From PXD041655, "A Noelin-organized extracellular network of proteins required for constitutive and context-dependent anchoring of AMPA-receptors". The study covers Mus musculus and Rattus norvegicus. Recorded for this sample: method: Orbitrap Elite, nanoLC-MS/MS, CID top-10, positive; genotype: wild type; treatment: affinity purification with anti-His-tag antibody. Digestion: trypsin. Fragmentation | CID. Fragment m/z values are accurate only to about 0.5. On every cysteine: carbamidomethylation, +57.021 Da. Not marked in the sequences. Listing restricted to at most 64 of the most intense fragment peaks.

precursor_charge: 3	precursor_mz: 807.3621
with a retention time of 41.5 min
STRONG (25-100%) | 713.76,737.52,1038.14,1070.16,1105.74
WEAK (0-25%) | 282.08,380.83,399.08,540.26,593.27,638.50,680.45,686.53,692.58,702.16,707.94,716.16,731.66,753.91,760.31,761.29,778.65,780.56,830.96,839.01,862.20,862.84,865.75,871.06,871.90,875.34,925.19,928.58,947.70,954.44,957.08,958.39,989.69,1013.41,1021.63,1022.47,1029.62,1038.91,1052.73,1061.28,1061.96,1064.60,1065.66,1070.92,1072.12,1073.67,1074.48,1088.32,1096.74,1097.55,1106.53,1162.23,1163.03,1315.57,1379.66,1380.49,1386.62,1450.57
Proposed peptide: PLAPEGDNRVWYM[+15.9949]DGYHNNR [99%]
Formula: C105H150N32O33S
Mass error: -4.9 ppm
Matched intensity: 62%
Backbone bonds with an ion: 9 of 19
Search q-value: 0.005
Fragment ions:
ion	m/z
y17++	1070.16
y18++	1105.74
y18+++	737.52
y17+++	713.76
y13++	871.06
y6	760.31
y15++	957.08
y17-H2O++ or y17-NH3++	1061.28
y19++	1162.23
y6 iso1	761.29
b3	282.08
y16++	1021.63
y10++	686.53
y4	540.26
y6++	380.83